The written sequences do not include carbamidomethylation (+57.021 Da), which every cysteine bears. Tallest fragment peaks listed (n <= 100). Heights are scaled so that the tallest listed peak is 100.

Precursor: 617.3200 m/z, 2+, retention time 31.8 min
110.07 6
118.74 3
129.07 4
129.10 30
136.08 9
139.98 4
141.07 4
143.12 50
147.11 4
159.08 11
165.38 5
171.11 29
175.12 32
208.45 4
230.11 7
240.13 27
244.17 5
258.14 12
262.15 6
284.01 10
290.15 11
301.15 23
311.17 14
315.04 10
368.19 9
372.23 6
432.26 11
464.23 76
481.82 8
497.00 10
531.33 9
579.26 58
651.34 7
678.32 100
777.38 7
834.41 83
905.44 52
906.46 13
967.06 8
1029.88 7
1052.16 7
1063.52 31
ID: AVSAAGVVN(deam)AMSR - 99%
Elemental formula: C50H88N16O18S | Theoretical neutral mass: 1232.6183 Da | Precursor mass error: +5.8 ppm | Share of listed intensity explained: 72% | Backbone bonds with an ion: 9 of 12 | Protein: Protein Wnt-5a (WNT5A, P41221) | Organism: Homo sapiens | Measured neutral mass: 1232.625 Da
Assignments: 175.12 is y1+ +R, 262.15 is y2+ +S, 464.23 is y4+ +AM, 579.26 is y5+ +N(deam), 678.32 is y6+ +V, 834.41 is y8+ +GV, 905.44 is y9+ +A, 1063.52 is y11+ +SA, 171.11 is b2+ +AV, 258.14 is b3+ +S, 240.13 is b3-H2O+, 311.17 is b4-H2O+, 143.12 is a2+, 129.07 is AG internal, 141.07 is SA-H2O internal, 159.08 is SA internal, 230.11 is SAA internal

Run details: Source organism: Homo sapiens. Method used for fragmentation: HCD.